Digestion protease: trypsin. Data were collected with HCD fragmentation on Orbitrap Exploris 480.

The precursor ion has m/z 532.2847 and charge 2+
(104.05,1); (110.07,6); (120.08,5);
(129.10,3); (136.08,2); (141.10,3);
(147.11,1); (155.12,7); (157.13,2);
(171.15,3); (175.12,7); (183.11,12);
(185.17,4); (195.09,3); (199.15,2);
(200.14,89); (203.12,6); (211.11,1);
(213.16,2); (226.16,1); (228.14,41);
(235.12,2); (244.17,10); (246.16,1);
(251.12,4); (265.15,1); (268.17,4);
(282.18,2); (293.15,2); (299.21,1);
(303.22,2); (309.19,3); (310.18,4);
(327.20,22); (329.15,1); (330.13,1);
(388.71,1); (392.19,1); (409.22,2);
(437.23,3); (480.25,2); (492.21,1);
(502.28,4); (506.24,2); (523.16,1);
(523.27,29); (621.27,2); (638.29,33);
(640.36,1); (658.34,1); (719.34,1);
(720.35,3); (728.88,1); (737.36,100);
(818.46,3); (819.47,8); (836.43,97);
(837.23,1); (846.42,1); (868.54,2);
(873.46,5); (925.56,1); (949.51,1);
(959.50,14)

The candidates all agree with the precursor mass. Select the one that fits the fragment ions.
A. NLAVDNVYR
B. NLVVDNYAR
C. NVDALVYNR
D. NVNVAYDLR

It's B: NLVVDNYAR. Per candidate, the matched b and y ions number 4 for A, 10 for B, 3 for C and 2 for D.

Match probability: 99%
Peaks accounted for: y1 at 175.12; y2 at 246.16; y3 at 409.22; y4 at 523.27; y5 at 638.29; y6 at 737.36; y7 at 836.43; y8 at 949.51; b2 at 228.14; b3 at 327.20; y3-NH3 at 392.19; y4-NH3 at 506.24; y5-NH3 at 621.27; b2-NH3 at 211.11; b3-H2O at 309.19; b3-NH3 at 310.18; a2 at 200.14; a3 at 299.21; int. VV-CO at 171.15; int. LV-CO at 185.17; int. VV at 199.15; int. LV at 213.16; int. VDN at 329.15; int. VDNY at 492.21; Y immonium at 136.08